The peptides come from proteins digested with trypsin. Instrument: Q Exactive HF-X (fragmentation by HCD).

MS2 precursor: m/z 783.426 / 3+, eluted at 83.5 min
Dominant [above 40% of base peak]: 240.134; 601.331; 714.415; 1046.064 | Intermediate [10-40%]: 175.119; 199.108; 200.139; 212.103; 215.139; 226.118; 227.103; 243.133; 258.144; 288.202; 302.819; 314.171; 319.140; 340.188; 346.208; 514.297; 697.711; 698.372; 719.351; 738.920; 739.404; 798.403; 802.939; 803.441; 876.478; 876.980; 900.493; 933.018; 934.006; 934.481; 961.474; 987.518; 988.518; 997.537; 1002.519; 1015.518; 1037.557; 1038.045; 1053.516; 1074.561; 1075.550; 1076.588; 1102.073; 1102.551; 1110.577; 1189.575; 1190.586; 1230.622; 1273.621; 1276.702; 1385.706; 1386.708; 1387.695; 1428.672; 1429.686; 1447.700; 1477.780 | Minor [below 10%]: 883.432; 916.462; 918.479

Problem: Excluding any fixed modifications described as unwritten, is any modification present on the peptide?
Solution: No, none.

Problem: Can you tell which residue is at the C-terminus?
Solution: K (lysine).

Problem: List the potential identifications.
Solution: KEPELFQTVAEGLRQLYAQK
Assignment confidence: secure, 99%
Competing matches: nothing close

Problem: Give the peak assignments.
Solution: 346.208 -> y3, 1276.702 -> y11, 738.920 -> y13(2+), 802.939 -> y14(2+), 876.478 -> y15(2+), 933.018 -> y16(2+), 997.537 -> y17(2+), 1046.064 -> y18(2+), 697.711 -> y18(3+), 1110.577 -> y19(2+), 258.144 -> b2, 1037.557 -> b18(2+), 988.518 -> y17-H2O(2+), 1102.073 -> y19-NH3(2+), 240.134 -> b2-H2O, 340.188 -> internal PEL, 803.441 -> y14(2+) M+1, 876.980 -> y15(2+) M+1